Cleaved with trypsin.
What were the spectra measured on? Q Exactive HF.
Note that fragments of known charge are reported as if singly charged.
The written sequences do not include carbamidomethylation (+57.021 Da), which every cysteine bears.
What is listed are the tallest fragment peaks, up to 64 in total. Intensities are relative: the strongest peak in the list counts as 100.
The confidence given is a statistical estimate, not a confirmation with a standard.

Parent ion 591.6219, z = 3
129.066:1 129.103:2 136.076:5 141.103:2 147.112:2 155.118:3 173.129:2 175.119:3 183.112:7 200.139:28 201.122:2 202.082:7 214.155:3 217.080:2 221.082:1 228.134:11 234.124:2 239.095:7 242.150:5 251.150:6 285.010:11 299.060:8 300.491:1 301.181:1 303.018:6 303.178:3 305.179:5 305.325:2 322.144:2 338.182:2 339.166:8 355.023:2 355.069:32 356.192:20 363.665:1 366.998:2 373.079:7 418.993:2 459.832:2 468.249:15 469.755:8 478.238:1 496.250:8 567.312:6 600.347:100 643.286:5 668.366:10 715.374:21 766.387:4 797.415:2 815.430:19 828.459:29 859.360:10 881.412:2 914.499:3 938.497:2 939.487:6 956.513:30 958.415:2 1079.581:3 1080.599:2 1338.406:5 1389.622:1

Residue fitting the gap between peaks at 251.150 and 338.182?
With a residue mass of 87.032, serine (S) matches the gap of 87.032.

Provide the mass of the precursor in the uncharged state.
The value is 1771.844 Da, the product of (m/z − 1.00728) and 3.

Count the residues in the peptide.
Number of residues: 16.

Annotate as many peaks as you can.
147.112 y1, 305.179 y3, 468.249 y4, 567.312 y5, 668.366 y6, 815.430 y7, 914.499 y8, 251.150 b2, 338.182 b3, 496.250 b5, 643.286 b6, 322.144 b6²⁺, 859.360 b8, 958.415 b9, 129.103 y1-H2O, 200.139 y2-H2O, 201.122 y2-NH3, 797.415 y7-H2O, 478.238 b5-H2O, 363.665 b7-H2O²⁺, 136.076 imm. Y

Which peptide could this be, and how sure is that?
IHSSAM[Oxidation]TDVFTVYSAK (very strong)

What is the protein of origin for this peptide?
Velvet domain-containing protein (BJF96_g8878, A0AA45AHQ6), residues 363 to 378; the same sequence is also encoded elsewhere (other genes: 1).

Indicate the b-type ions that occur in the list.
b2, b3, b5, b6, b8 and b9.

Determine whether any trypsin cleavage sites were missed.
Zero.